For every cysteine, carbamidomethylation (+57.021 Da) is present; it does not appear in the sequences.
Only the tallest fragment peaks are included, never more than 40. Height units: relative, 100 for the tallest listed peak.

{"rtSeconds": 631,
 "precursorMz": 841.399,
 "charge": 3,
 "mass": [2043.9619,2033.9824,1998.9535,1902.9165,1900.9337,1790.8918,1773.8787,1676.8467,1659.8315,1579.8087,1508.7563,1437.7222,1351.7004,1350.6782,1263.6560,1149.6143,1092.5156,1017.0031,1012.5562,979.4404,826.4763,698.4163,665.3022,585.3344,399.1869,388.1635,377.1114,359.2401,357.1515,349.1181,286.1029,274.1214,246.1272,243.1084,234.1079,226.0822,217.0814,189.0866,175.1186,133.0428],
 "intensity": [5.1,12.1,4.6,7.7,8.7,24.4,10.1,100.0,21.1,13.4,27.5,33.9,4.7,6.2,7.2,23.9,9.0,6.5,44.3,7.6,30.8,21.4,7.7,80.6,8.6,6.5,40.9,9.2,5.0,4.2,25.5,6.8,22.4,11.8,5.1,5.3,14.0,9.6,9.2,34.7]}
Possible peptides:
1. SECINQNPAASSNHWQIPELAR, 99%
Mods: only the fixed ones | Elemental formula: C106H164N34O36S | Calculated monoisotopic mass: 2521.1768 Da | Matched intensity: 86% | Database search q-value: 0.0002
Ion assignments:
175.12,y1
359.24,y3
585.33,y5
698.42,y6
826.48,y7
1012.56,y8
1149.61,y9
1263.66,y10
1350.68,y11
1437.72,y12
1508.76,y13
1579.81,y14
1676.85,y15
1790.89,y16
1017.00,y18(2+)
217.08,b2
377.11,b3
1659.83,y15-NH3
1773.88,y16-NH3
1900.93,y17-H2O
189.09,a2
349.12,a3
243.11,int NQ
246.13,int CI-CO
274.12,int CI
357.15,int NQN
388.16,int CIN
133.04,immonium C(cam)

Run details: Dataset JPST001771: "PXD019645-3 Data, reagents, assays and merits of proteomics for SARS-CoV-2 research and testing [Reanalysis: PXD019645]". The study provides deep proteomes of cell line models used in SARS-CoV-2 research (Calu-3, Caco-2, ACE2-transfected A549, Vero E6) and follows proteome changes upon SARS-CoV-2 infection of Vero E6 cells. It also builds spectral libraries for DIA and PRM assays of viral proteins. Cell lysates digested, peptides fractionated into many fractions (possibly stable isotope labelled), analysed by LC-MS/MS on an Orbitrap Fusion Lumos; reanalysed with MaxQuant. Experimental condition: material: cells. The protein sample was treated with trypsin for digestion. MS/MS acquired on Orbitrap Fusion Lumos.